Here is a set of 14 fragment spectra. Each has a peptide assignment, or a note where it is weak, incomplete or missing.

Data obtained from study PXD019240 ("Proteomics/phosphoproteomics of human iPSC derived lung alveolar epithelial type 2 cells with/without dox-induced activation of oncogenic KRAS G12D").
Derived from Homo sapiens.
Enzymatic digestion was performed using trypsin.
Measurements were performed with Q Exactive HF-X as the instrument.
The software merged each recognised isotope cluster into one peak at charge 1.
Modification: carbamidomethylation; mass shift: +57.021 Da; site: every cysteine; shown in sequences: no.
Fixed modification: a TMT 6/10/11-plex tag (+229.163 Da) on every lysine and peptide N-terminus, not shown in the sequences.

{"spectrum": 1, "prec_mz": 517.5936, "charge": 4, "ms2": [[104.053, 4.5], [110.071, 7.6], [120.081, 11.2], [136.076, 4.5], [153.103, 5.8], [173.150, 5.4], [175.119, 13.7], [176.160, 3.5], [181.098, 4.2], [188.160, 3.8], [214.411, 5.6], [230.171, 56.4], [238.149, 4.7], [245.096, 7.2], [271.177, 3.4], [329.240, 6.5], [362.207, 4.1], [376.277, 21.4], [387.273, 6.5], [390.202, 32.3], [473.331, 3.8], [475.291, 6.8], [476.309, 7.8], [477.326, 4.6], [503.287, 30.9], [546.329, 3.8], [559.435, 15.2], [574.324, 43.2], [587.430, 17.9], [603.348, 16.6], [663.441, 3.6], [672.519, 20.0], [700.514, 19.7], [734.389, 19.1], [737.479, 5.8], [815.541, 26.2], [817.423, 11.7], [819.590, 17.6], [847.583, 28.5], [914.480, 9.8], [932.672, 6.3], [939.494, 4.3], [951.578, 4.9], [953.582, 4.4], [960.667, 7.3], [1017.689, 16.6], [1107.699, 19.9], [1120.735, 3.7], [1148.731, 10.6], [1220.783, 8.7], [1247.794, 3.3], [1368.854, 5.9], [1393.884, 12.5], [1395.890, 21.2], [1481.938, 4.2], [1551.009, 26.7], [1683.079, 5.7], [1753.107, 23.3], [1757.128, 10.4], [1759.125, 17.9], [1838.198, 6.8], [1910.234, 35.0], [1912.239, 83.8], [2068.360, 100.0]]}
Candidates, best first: {"KLFIGMVSKK": "near certain"}
Fragment assignments: imm. M 104.053, imm. F 120.081, tag ion 230.171, y1 376.277, a1 559.435, b1 587.430, a2 672.519, b2 700.514, a3 819.590, b3 847.583, a4 932.672, b4 960.667, b5 1017.689, y6 1107.699, a6 1120.735, b6 1148.731, y7 1220.783, b7 1247.794

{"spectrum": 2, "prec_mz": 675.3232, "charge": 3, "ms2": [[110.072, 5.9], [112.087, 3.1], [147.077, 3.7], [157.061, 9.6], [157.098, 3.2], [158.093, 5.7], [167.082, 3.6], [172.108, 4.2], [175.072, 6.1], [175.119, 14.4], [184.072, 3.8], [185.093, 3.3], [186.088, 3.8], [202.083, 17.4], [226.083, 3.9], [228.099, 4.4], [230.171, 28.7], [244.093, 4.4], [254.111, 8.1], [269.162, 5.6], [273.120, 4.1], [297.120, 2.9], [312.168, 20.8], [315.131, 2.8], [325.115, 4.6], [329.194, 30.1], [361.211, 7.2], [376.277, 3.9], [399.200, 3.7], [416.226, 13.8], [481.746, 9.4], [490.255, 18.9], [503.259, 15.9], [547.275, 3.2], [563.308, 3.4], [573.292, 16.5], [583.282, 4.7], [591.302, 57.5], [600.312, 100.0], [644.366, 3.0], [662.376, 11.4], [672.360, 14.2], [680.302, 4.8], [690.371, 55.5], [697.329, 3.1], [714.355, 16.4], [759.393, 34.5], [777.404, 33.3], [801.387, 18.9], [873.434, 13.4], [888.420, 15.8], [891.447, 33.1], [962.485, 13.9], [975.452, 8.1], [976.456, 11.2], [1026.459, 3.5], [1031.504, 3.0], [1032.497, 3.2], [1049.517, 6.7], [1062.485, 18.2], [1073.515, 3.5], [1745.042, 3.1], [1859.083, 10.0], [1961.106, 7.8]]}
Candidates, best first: {"METVSNASSSSNPSSPGR": "near certain"}
Fragment assignments: imm. R-NH3 112.087, int(SS-CO) 147.077, int(SS-H2O) 157.061, int(PS-CO) 157.098, y1-NH3 158.093, int(PS-H2O) 167.082, int(SS) 175.072, y1 175.119, int(SN-H2O) 184.072, int(PS) 185.093, int(NA) 186.088, int(SN) 202.083, tag ion 230.171, int(SNA) 273.120, y3-NH3 312.168, y3 329.194, b1 361.211, y4-NH3 399.200, y4 416.226, b2 490.255, y5 503.259, a3 563.308, b3-H2O 573.292, y6-NH3 583.282, b3 591.302, y6 600.312, a4 662.376, b4-H2O 672.360, b4 690.371, y7-NH3 697.329, y7 714.355, b5-H2O 759.393, b5 777.404, y8 801.387, b6-H2O 873.434, y9 888.420, b6 891.447, b7 962.485, y10 975.452, b8-H2O 1031.504, b8-NH3 1032.497, b8 1049.517, y11 1062.485

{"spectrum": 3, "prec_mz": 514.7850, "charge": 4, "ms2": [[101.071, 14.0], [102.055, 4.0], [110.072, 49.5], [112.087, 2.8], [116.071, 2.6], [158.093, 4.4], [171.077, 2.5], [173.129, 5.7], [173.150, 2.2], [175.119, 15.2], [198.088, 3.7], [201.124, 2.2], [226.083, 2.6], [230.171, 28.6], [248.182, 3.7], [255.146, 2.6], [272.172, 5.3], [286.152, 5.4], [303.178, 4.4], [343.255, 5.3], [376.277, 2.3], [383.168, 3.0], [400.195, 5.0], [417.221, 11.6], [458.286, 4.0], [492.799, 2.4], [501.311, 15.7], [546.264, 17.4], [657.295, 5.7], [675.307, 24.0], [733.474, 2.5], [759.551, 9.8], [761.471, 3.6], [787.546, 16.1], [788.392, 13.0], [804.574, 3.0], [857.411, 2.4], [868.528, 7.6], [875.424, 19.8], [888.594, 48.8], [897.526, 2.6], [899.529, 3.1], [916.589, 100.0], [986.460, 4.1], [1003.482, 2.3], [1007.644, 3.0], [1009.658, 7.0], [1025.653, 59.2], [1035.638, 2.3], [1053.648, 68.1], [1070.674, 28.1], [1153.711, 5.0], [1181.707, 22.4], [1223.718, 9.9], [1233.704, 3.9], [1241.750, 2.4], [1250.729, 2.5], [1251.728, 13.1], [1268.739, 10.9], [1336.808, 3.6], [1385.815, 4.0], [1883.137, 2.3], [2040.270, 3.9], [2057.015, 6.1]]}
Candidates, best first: {"LSKEHQSLEENQR": "near certain"}
Fragment assignments: imm. Q 101.071, imm. E 102.055, imm. H 110.072, imm. R-NH3 112.087, y1-NH3 158.093, int(SL-CO) 173.129, y1 175.119, int(SL) 201.124, tag ion 230.171, y2-NH3 286.152, y2 303.178, b1 343.255, y3-NH3 400.195, y3 417.221, y4 546.264, y5-H2O 657.295, y5 675.307, a3 759.551, b3 787.546, y6 788.392, y7-H2O 857.411, y7 875.424, a4 888.594, b4 916.589, y8-NH3 986.460, y8 1003.482, a5 1025.653, b5-H2O 1035.638, b5 1053.648, a6 1153.711, b6 1181.707, b7-H2O 1250.729, b7 1268.739

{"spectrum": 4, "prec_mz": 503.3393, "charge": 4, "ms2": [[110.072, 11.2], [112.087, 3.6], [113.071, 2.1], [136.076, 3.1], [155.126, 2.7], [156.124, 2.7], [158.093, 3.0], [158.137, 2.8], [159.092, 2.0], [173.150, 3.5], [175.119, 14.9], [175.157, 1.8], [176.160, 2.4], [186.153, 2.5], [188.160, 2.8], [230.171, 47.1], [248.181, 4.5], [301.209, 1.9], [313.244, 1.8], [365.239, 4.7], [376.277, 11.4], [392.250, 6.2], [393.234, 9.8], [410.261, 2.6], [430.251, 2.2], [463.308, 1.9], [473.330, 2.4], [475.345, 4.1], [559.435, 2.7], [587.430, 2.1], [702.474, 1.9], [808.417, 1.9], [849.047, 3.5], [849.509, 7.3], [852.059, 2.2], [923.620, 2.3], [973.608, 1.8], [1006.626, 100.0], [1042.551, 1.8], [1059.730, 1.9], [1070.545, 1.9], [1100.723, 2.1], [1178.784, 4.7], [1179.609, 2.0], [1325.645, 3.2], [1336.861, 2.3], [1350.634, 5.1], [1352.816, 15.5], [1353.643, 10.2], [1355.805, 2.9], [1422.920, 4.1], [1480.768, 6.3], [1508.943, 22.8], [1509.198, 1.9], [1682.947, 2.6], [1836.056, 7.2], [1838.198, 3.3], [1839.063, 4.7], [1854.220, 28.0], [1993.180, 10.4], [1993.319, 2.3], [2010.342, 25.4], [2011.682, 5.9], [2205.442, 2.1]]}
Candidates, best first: {"KLNHKNIVK": "very likely"}
Fragment assignments: imm. H 110.072, tag ion 230.171, y1 376.277, y2 475.345, a1 559.435, b1 587.430, y4 702.474, y5 1059.730, b6 1422.920, parent 2010.342

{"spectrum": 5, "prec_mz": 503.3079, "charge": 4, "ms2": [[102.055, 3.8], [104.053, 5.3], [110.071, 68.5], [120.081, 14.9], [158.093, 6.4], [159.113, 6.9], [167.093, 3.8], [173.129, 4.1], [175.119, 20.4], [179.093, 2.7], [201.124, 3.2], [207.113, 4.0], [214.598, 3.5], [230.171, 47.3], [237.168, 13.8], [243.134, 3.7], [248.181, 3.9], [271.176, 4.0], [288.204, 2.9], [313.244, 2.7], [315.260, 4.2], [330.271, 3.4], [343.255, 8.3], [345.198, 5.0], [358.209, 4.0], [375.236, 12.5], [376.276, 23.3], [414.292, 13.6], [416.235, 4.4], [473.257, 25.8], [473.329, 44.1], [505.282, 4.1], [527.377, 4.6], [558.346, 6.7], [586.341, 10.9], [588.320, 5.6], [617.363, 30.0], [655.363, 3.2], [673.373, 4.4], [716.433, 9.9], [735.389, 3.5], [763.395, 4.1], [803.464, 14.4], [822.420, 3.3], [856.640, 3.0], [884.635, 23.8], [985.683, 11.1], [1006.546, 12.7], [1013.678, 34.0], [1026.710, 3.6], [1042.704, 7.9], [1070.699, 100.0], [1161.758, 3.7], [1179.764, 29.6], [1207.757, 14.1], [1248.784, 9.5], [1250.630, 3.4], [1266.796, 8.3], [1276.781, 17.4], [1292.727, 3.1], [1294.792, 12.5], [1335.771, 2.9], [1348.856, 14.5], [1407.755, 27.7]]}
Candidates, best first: {"LALKEGHSVLESLR": "near certain"}
Fragment assignments: imm. E 102.055, imm. H 110.071, y1-NH3 158.093, int(SL-CO) 173.129, y1 175.119, int(SL) 201.124, tag ion 230.171, int(LE) 243.134, y2-NH3 271.176, y2 288.204, a1 315.260, b1 343.255, y3-NH3 358.209, y3 375.236, b2 414.292, b3 527.377, y5 617.363, y6 716.433, y7 803.464, a4 856.640, b4 884.635, a5 985.683, b5 1013.678, a6 1042.704, b6 1070.699, a7 1179.764, b7 1207.757, a8 1266.796, b8-H2O 1276.781, b8 1294.792

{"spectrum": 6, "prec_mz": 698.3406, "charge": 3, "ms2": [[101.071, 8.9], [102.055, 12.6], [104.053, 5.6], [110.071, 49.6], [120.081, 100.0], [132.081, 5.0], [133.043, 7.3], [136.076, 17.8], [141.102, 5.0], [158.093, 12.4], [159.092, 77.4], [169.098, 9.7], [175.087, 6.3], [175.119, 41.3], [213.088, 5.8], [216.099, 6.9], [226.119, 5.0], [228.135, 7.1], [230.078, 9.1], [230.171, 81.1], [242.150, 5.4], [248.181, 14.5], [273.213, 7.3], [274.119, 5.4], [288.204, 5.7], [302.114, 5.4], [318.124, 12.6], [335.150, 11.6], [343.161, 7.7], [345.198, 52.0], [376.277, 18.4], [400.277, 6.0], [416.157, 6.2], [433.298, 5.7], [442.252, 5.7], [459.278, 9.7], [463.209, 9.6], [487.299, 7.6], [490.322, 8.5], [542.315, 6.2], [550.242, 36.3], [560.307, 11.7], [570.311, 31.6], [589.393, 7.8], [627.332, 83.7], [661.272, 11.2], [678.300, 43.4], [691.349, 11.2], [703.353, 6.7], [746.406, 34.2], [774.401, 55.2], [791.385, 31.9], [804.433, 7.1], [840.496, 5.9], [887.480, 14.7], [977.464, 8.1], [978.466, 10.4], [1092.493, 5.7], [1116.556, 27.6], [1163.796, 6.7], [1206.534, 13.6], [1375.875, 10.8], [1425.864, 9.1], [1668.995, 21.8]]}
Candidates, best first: {"DPQGFINDWLQSQCR": "near certain"}
Fragment assignments: imm. Q 101.071, imm. F 120.081, imm. C(cam) 133.043, y1-NH3 158.093, imm. W 159.092, y1 175.119, int(QS) 216.099, int(PQ) 226.119, int(IN) 228.135, int(ND) 230.078, tag ion 230.171, int(LQ) 242.150, int(DW-CO) 274.119, int(DW) 302.114, y2-NH3 318.124, y2 335.150, int(IND) 343.161, b1 345.198, int(NDW) 416.157, b2 442.252, y3 463.209, a3 542.315, y4 550.242, b3 570.311, b4 627.332, y5-NH3 661.272, y5 678.300, a5 746.406, b5 774.401, y6 791.385, b6 887.480, y7 977.464, y8 1092.493, b8 1116.556, y9 1206.534

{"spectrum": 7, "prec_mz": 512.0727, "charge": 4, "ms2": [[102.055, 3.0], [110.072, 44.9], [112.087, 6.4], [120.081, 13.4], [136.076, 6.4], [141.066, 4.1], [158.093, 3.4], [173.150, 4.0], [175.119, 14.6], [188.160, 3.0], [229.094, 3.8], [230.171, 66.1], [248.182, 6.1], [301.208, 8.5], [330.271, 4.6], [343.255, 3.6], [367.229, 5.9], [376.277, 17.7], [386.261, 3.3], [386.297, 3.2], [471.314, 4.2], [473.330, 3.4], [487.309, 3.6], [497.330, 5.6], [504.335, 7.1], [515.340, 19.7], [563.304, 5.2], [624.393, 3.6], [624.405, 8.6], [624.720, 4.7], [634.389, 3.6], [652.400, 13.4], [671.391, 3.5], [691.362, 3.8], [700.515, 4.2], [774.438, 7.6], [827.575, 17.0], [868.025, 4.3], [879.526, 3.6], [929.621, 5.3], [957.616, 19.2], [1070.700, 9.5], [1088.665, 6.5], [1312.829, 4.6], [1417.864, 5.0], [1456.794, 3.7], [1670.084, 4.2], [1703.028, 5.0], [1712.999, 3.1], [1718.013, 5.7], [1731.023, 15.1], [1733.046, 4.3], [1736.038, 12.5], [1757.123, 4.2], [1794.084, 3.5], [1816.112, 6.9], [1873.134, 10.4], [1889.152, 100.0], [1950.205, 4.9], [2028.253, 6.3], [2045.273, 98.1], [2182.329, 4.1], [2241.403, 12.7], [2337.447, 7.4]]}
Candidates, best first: {"LKQEILEKSNR": "very likely"}
Fragment assignments: imm. E 102.055, imm. R-NH3 112.087, y1-NH3 158.093, y1 175.119, tag ion 230.171, b1 343.255, y4^2 367.229, b10^3 624.393, b2 700.515, a4 929.621, b4 957.616, b5 1070.700, y7 1088.665, b7 1312.829, b8 1670.084, y10 1703.028, b9 1757.123, parent 2045.273

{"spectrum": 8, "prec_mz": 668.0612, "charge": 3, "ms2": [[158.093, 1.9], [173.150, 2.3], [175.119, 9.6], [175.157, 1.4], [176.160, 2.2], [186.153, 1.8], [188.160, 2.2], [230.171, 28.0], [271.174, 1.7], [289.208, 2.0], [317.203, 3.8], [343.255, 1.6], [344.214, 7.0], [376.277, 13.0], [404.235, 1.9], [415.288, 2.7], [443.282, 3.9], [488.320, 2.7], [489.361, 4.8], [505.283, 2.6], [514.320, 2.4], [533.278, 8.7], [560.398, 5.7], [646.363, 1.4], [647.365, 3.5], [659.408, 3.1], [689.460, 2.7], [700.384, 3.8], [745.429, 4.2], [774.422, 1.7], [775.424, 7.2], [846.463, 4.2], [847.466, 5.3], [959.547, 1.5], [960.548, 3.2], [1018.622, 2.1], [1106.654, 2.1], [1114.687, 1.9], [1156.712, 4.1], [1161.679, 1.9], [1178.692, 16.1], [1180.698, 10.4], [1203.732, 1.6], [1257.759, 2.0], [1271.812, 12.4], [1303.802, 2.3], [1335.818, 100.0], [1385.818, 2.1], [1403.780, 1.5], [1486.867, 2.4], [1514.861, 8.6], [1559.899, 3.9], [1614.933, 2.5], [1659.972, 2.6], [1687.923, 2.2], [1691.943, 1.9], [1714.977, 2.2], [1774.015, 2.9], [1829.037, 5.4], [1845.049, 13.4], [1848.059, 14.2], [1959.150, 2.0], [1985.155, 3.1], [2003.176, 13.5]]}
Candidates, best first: {"NVAGEVKTQEVTLR": "near certain"}
Fragment assignments: y1-NH3 158.093, y1 175.119, tag ion 230.171, y2-NH3 271.174, b1 344.214, a2 415.288, b2 443.282, y4 488.320, b3 514.320, b5 700.384, y6 745.429, y7 846.463, b7 1156.712, y8 1203.732, b8 1257.759, b9 1385.818, a10 1486.867, b10 1514.861, y12 1559.899, b12 1714.977

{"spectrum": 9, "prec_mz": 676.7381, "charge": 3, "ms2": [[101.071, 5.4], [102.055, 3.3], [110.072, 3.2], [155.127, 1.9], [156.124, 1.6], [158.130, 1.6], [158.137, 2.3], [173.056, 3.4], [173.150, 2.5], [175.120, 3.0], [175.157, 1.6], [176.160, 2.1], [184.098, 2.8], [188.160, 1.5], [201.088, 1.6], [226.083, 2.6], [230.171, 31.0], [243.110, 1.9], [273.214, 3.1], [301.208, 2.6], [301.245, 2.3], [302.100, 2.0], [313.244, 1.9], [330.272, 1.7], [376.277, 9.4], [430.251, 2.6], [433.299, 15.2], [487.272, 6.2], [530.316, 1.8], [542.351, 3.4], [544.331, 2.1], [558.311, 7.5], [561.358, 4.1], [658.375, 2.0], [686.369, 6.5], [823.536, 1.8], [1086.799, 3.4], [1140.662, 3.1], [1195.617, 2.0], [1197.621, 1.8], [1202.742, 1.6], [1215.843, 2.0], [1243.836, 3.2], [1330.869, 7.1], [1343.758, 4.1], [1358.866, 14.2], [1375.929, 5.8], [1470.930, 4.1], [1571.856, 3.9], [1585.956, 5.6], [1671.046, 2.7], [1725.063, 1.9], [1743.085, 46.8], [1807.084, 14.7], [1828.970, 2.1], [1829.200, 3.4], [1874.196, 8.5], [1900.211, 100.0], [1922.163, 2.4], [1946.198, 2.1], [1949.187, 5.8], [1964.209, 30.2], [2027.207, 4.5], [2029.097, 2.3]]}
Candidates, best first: {"AKKVEDM[+15.9949]M[+15.9949]K": "very likely"}
Fragment assignments: imm. E 102.055, tag ion 230.171, a1 273.214, b1 301.208, y1 376.277, a5 1215.843, b5 1243.836, a6 1330.869, b6 1358.866

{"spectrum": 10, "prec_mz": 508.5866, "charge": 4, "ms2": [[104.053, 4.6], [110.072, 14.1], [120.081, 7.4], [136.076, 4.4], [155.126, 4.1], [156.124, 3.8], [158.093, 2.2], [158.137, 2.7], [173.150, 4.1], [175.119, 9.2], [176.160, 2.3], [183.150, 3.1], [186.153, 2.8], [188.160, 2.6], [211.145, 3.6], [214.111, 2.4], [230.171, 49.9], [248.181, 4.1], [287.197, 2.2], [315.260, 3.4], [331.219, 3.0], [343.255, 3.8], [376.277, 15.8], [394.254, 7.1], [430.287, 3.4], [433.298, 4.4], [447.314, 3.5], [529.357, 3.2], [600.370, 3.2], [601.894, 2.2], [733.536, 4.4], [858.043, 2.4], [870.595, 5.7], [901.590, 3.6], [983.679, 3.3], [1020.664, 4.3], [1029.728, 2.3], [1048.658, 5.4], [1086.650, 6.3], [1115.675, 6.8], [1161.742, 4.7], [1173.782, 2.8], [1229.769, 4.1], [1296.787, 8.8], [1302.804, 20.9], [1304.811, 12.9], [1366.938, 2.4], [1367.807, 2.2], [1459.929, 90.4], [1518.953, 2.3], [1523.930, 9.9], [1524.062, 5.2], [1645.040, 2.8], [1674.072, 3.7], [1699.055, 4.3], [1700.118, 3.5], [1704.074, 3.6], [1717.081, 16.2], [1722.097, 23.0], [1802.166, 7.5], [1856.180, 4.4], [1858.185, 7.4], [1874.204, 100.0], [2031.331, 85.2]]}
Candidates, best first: {"TVKNFLHKK": "very likely"}
Fragment assignments: imm. H 110.072, imm. F 120.081, tag ion 230.171, b1 331.219, y1 376.277, b2 430.287, y2 733.536, y3 870.595, b4 901.590, y4 983.679, a5 1020.664, b5 1048.658, b6 1161.742, parent 2031.331

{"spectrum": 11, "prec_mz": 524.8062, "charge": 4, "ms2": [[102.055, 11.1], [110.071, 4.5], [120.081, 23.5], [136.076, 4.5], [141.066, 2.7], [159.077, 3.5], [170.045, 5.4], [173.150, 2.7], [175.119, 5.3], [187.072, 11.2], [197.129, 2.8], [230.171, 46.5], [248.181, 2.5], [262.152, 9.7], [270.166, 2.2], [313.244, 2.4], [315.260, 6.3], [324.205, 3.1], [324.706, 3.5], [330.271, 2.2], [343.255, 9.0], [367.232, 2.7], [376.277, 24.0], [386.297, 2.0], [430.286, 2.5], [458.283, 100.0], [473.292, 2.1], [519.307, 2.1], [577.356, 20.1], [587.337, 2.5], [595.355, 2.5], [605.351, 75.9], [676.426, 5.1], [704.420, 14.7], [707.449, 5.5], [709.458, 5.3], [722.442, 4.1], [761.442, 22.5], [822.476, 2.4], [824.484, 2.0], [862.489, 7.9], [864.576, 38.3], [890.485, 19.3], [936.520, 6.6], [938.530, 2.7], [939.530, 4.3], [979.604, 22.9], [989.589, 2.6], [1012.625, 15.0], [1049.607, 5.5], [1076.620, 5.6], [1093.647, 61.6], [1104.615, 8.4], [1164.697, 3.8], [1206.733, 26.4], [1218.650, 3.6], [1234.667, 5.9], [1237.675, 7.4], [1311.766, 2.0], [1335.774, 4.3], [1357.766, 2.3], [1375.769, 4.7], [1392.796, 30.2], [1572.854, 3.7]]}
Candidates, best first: {"IDFVGELNDKMK": "near certain"}
Fragment assignments: imm. E 102.055, imm. F 120.081, int(GE-CO) 159.077, int(GE) 187.072, tag ion 230.171, a1 315.260, b1 343.255, y1 376.277, a2 430.286, b2 458.283, int(DK) 473.292, a3 577.356, b3-H2O 587.337, y6-NH3^2 595.355, b3 605.351, a4 676.426, b4 704.420, b5 761.442, a6 862.489, y3 864.576, b6 890.485, y4 979.604, y5-NH3 1076.620, y5 1093.647, y6 1206.733, y7 1335.774, y8-NH3 1375.769, y8 1392.796

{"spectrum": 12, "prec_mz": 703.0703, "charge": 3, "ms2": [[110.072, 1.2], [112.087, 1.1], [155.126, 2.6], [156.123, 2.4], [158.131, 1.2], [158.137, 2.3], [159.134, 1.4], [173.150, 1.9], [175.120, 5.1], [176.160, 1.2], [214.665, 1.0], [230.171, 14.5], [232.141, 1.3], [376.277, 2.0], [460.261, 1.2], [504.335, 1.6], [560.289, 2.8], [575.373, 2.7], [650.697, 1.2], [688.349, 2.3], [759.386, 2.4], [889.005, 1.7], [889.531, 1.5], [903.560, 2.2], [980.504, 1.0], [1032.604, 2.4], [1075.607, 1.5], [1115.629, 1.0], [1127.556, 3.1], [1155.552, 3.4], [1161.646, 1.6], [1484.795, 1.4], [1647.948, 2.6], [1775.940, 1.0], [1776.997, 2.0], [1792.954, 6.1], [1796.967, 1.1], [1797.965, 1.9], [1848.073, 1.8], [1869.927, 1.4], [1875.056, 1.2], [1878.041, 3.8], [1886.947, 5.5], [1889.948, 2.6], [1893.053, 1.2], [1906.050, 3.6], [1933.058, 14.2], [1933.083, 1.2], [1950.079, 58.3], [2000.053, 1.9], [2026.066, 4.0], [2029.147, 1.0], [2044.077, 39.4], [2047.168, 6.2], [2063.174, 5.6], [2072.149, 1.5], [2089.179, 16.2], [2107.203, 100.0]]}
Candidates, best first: {"TEKEEEKTNVGR": "very likely"}
Fragment assignments: imm. R-NH3 112.087, y1 175.120, tag ion 230.171, y2 232.141, b2 460.261, b9^2 889.005, y6 903.560, y7 1032.604, b5 1075.607, y8 1161.646, y10 1647.948, b9 1776.997, b11 1933.083, parent 2107.203

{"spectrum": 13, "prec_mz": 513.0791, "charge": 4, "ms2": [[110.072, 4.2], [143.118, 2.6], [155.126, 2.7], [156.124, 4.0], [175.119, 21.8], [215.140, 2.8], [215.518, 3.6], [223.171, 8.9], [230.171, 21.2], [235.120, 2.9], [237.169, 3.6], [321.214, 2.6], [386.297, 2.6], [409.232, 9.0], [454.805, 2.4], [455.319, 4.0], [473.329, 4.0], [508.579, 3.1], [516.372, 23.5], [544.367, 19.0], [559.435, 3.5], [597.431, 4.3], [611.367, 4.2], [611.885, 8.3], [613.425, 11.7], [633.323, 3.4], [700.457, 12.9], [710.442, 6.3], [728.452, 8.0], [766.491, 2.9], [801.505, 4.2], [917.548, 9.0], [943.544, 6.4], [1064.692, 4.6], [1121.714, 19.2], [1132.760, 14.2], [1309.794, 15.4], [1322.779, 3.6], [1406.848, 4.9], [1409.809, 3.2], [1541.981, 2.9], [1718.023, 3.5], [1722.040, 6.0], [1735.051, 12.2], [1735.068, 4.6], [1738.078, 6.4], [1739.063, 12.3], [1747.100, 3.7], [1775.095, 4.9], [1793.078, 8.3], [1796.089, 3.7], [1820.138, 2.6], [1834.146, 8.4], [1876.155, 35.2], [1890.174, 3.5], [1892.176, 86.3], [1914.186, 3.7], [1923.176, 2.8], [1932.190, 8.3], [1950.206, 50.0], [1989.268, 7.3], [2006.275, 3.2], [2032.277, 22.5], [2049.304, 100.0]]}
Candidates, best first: {"KTKSSM[+15.9949]LPPK": "toss-up"}
Fragment assignments: tag ion 230.171, y2^2 237.169, y2-H2O 455.319, y2 473.329, parent-H2O^4 508.579, a1 559.435, y6 917.548, b4 1132.760, parent 2049.304

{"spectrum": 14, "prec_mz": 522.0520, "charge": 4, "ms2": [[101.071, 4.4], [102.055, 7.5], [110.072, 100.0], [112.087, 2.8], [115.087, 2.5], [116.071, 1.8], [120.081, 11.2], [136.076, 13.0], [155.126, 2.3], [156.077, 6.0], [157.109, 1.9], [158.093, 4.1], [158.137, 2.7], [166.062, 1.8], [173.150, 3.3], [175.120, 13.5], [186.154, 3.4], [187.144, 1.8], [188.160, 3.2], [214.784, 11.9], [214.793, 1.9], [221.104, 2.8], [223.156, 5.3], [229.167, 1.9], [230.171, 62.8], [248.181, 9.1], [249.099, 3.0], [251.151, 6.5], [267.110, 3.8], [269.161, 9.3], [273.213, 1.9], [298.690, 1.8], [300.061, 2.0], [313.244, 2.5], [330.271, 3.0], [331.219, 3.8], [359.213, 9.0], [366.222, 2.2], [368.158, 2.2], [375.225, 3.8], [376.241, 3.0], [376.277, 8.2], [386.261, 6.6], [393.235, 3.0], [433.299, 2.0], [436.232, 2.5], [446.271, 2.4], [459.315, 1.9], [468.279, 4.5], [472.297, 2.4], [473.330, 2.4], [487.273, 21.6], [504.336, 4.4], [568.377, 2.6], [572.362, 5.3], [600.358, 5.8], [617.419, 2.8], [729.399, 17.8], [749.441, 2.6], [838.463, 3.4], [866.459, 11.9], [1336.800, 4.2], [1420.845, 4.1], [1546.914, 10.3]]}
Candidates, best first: {"EQLEHIKTHELHL": "near certain"}
Fragment assignments: imm. Q 101.071, imm. E 102.055, imm. H 110.072, tag ion 230.171, int(EH-H2O) 249.099, y2-H2O 251.151, int(EH) 267.110, y2 269.161, a1 331.219, b1 359.213, int(THE) 368.158, b7^3 446.271, int(KT) 459.315, b2 487.273, a3 572.362, b3 600.358, b4 729.399, a5 838.463, b5 866.459, b7 1336.800